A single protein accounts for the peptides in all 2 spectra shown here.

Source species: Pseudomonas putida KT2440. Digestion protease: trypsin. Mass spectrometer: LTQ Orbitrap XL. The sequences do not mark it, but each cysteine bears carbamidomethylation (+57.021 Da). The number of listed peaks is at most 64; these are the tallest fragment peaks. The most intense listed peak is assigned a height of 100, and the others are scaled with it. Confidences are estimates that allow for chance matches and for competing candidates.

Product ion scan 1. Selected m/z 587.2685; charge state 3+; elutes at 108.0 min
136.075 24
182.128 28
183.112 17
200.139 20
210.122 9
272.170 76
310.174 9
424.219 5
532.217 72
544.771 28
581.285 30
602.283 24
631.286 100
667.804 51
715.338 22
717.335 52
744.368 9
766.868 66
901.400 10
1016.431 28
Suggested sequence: RMDEVIDGEYQNYK
Estimated probability: 0.99
Identified fragments: y2 at 310.174, y3 at 424.219, y5 at 715.338, y7 at 901.400, y8 at 1016.431, b4 at 532.217, b5 at 631.286, b6 at 744.368, imm(Y) at 136.075

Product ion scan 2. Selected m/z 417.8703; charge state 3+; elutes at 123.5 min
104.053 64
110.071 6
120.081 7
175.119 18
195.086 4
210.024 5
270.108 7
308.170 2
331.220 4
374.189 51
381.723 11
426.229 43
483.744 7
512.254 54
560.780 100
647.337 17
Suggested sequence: MPGDLFMERR
Estimated probability: 0.99
Identified fragments: y1 at 175.119, y2 at 331.220, y6++ at 426.229, y7++ at 483.744, y8++ at 512.254, y9++ at 560.780, y9+++ at 374.189, int PGD at 270.108, imm(M) at 104.053, imm(F) at 120.081

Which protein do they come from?
Pyruvate dehydrogenase E1 component (aceE, Q88QZ5).

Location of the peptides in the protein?
MPGDLFMERR (66-75), RMDEVIDGEYQNYK (308-321).

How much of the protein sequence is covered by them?
3% of the protein: 24 of 881 residues.